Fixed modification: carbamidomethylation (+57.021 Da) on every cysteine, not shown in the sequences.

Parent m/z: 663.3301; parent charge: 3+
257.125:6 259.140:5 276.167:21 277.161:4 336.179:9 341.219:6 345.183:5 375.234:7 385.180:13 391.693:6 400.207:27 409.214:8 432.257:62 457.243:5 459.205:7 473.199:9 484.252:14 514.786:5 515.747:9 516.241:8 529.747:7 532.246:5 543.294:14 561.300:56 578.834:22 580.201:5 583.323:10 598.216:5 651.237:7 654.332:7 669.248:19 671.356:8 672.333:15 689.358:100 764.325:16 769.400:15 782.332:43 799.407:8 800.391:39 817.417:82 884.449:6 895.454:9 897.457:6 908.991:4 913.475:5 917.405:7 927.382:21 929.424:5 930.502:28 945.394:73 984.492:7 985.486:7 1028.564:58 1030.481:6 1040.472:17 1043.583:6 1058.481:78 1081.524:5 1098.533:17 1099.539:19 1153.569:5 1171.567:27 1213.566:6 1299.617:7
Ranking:
#1 EDESHALYLLQQEGVTR - 99%
Elemental formula: C85H134N24O31; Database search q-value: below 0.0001; Protein: ATP-dependent Clp protease, ATP-binding subunit ClpA (clpA, Q1CZL2); Protein's organism: Myxococcus xanthus; Stretches of unproven order: E1-H5, T16-R17
Fragment ions:
  257.13 int(QQ)
  259.14 y2-NH3
  276.17 y2
  336.18 y6-H2O^2
  345.18 y6^2
  375.23 y3
  400.21 y7-H2O^2
  409.21 y7^2
  432.26 y4
  457.24 y8-NH3^2
  473.20 b8^2
  529.75 b9^2
  543.29 y5-H2O
  561.30 y5
  580.20 b5-H2O
  598.22 b5
  651.24 b6-H2O
  669.25 b6
  672.33 y6-NH3
  689.36 y6
  764.33 b7-H2O
  782.33 b7
  799.41 y7-H2O
  800.39 y7-NH3
  817.42 y7
  913.48 y8-NH3
  917.41 a8
  927.38 b8-H2O
  930.50 y8
  945.39 b8
  1030.48 a9
  1040.47 b9-H2O
  1043.58 y9
  1058.48 b9
  1171.57 b10
  1299.62 b11

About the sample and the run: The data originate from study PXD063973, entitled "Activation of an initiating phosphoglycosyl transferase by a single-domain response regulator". Sample: Myxococcus xanthus DK 1622. Peptides were generated by digestion with trypsin. Fragmentation was carried out by HCD, with Orbitrap Exploris 480 as the instrument.